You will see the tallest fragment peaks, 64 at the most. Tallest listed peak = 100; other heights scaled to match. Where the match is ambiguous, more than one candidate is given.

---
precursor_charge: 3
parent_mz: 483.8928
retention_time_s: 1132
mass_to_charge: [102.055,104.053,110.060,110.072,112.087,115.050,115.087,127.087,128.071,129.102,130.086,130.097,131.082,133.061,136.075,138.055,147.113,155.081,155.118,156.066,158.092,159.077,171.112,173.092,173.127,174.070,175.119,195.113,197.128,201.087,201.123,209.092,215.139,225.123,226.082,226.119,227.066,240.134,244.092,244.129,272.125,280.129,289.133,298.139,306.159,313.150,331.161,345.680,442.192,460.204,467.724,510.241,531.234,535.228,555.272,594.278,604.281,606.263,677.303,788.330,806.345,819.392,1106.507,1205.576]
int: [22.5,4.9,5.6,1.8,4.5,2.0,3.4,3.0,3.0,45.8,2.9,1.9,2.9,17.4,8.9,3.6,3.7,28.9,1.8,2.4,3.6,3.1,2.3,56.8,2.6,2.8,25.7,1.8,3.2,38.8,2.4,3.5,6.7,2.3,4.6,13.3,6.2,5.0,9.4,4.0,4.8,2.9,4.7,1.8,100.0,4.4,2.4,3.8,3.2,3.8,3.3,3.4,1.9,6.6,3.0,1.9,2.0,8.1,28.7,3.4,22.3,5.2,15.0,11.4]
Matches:
1. AELSDKEAANDMR (99%)
PTMs: none
Calculated monoisotopic mass: 1448.6566 Da
Intensity explained: 58%
Bonds covered: 8 of 12
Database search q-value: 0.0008
Measured neutral mass: 1448.657 Da
Residues whose order the peaks leave open: A1-E2, L3-D5, N10-D11
Interpreted peaks:
m/z 102.055: imm(E)
m/z 104.053: imm(M)
m/z 112.087: imm(R-NH3)
m/z 158.092: y1-NH3
m/z 173.092: a2
m/z 173.127: internal LS-CO
m/z 175.119: y1
m/z 201.087: b2
m/z 201.123: internal LS
m/z 244.129: internal DK
m/z 272.125: internal EAA
m/z 289.133: y2-NH3
m/z 306.159: y2
m/z 313.150: internal SDK-H2O
m/z 331.161: internal SDK
m/z 460.204: internal SDKE
m/z 467.724: y8^2
m/z 535.228: y4
m/z 606.263: y5
m/z 677.303: y6
m/z 788.330: y7-H2O
m/z 806.345: y7

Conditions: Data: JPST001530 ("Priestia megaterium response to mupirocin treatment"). Species sampled: Priestia megaterium NBRC 15308 = ATCC 14581. Recorded for this sample: strain: NBRC 15308 (ATCC 14581). enzyme=trypsin. These spectra were measured on Q Exactive.